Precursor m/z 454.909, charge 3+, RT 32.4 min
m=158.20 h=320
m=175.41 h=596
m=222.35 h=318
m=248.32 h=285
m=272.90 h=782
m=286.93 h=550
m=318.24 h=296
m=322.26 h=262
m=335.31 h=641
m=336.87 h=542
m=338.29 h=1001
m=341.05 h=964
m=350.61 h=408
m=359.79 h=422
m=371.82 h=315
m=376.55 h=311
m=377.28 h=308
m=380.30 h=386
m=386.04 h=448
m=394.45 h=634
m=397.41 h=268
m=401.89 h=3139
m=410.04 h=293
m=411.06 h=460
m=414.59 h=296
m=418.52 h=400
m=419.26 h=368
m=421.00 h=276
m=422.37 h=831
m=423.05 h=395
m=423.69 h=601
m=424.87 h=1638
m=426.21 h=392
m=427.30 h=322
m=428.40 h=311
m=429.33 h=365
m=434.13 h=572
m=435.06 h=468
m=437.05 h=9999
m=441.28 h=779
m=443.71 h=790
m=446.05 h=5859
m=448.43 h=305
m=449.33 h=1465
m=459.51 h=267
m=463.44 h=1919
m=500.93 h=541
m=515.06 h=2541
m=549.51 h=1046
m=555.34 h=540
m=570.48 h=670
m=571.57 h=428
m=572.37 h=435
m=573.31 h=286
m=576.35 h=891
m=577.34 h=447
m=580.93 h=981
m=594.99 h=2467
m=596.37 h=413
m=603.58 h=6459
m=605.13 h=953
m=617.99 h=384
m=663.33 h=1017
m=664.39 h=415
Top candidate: [TMT6plex]-GREQSLQC[Carbamidomethyl]R
Match confidence: confident, 99%
Modified residues: a TMT 6/10/11-plex tag on the N-terminus and carbamidomethylation on C8
Protein match: Urokinase plasminogen activator surface receptor (Plaur, P35456)
Taxon: Mus musculus
Precursor neutral mass: 1361.705 Da
Order not shown by the fragments: G1-Q4
Marked peaks: 515.06 b(7)++, 594.99 b(8)++, 463.44 y(3)+, 449.33 precursor-H2O+++, 663.33 y(5)+, 576.35 y(4)+, 335.31 y(2)+, 175.41 y(1)+, 577.34 y(4)+ iso1, 664.39 y(5)+ iso1

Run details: Taxonomy: Mus musculus. Lysate methanol-precipitated, dissolved in urea, reduced with TCEP, alkylated with iodoacetamide, biotinylated proteins enriched on streptavidin beads, trypsin digested, TMT labeled and pooled; EASY PepMap RSLC C18 nanoLC on Orbitrap Fusion Tribrid. Conditions of this sample: strain: C2C12; material: myoblast cells; treatment: APEX-galectin-1 proximity labeling; extract: streptavidin enrichment of biotinylated proteins. For digestion, trypsin was used. The peptide ions were fragmented by CID; the mass spectrometer was Orbitrap Fusion. Fragment masses are of low resolution, good to about 0.5 m/z.